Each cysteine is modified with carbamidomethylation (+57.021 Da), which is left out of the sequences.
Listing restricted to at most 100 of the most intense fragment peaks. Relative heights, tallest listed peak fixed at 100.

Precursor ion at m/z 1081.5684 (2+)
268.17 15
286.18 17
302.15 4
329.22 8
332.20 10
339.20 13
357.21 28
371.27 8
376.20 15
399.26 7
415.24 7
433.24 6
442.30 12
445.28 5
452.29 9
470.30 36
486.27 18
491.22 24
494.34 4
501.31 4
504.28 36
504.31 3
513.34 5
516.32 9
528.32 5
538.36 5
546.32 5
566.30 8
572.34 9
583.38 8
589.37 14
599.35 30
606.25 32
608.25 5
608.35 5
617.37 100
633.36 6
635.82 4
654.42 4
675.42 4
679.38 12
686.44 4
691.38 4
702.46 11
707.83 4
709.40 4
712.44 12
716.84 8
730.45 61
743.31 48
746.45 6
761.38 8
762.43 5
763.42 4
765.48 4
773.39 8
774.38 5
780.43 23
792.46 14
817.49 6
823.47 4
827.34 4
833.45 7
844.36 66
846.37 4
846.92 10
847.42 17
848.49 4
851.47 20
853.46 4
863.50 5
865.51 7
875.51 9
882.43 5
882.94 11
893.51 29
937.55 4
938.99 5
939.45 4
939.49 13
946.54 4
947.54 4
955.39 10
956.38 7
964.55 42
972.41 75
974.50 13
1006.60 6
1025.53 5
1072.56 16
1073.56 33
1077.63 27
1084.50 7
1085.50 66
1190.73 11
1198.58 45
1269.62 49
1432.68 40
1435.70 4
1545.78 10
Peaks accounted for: 617.37 -> b(6), 1085.50 -> y(9), 730.45 -> b(7), 1269.62 -> y(11), 1198.58 -> y(10), 964.55 -> b(9), 1432.68 -> y(12), 470.30 -> b(5), 599.35 -> b(6)-H2O, 893.51 -> b(8), 357.21 -> int TALA, 1077.63 -> b(10), 847.42 -> y(14)^2 iso1, 286.18 -> b(3), 1072.56 -> precursor-H2O^2, 268.17 -> b(3)-H2O, 974.50 -> y(17)^2, 712.44 -> b(7)-H2O, 442.30 -> a(5), 1190.73 -> b(11), 1545.78 -> y(13), 846.92 -> y(14)^2, 955.39 -> y(8)-NH3, 452.29 -> b(5)-H2O, 875.51 -> b(8)-H2O, 716.84 -> y(12)^2, 773.39 -> y(13)^2, 865.51 -> a(8), 399.26 -> b(4), 938.99 -> y(16)^2, 882.43 -> y(15)^2, 947.54 -> b(9)-H2O iso1, 946.54 -> b(9)-H2O
Peptide candidates:
- ITALAFLYALLQ[Deamidated]THDDSIR: weak
Measured neutral mass: 2161.122 Da

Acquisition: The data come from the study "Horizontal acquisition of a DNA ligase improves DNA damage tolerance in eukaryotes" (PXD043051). The sample was prepared from Adineta vaga. Conditions of this sample: material: whole animal soluble protein extract. Proteins were proteolysed with trypsin. The instrument in this experiment was timsTOF Pro.